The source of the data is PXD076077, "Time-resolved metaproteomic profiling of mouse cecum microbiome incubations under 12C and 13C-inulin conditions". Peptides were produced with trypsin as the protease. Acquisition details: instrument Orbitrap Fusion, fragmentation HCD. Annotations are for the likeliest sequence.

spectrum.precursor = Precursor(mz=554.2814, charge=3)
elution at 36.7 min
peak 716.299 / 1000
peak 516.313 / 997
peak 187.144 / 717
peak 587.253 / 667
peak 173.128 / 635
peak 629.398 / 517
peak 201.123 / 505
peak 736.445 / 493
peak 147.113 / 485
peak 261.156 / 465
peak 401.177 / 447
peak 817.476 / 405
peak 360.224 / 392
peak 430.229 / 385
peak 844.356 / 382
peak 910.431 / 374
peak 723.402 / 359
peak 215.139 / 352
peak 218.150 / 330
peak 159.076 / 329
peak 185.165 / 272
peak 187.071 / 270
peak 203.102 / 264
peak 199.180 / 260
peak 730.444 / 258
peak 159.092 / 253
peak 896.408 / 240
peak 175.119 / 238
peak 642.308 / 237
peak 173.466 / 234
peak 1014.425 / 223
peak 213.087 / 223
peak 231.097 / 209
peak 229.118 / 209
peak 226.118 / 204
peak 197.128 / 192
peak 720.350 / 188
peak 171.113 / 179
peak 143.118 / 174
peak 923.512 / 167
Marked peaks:
147.113 → y1
261.156 → y2
360.224 → y3
516.313 → y5
629.398 → y6
730.444 → y7
817.476 → y8
401.177 → b3
587.253 → b4
716.299 → b5
844.356 → b6
1014.425 → b8-H2O
642.308 → b11-H2O++
143.118 → internal-LG-CO
171.113 → internal-LG
187.144 → internal-TL-CO
197.128 → internal-TL-H2O
215.139 → internal-TL
430.229 → internal-QSTL
159.092 → imm. W
Candidates:
#1 REDWEQSTLGVVNK, 99%
Modified residues: none | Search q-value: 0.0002 | Precursor neutral mass: 1659.822 Da | Stretches of unproven order: R1-D3, G10-V11